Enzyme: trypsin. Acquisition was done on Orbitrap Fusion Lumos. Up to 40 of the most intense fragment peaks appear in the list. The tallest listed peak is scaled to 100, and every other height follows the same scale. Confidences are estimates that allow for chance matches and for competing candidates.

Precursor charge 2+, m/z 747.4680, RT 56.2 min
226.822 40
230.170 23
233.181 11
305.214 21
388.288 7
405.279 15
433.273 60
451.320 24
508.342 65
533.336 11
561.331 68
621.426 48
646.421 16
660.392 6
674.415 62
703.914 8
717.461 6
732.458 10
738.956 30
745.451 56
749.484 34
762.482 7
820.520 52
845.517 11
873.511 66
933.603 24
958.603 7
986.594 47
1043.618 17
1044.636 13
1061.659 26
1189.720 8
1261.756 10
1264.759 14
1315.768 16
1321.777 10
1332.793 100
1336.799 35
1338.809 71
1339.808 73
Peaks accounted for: {"tag ion": 305.214, "a1": 405.279, "b1": 433.273, "y1": 451.320, "y2": 508.342, "a2": 533.336, "b2": 561.331, "y3": 621.426, "a3": 646.421, "b3": 674.415, "a4": 717.461, "y4-NH3": 732.458, "parent-NH3++": 738.956, "b4": 745.451, "y4": 749.484, "y5": 820.520, "a5": 845.517, "b5": 873.511, "y6": 933.603, "a6": 958.603, "b6": 986.594, "b7": 1043.618, "y7-NH3": 1044.636, "y7": 1061.659}
First choice: (+304.21)-QQLAQLGK(+304.21) (99%)
Modified residues: a TMTpro tag on the N-terminus and a TMTpro tag on K8; Molecular formula: C54[13C]14H118N14[15N]4O18; Mass error: -0.5 ppm; Backbone bonds with an ion: 7 of 7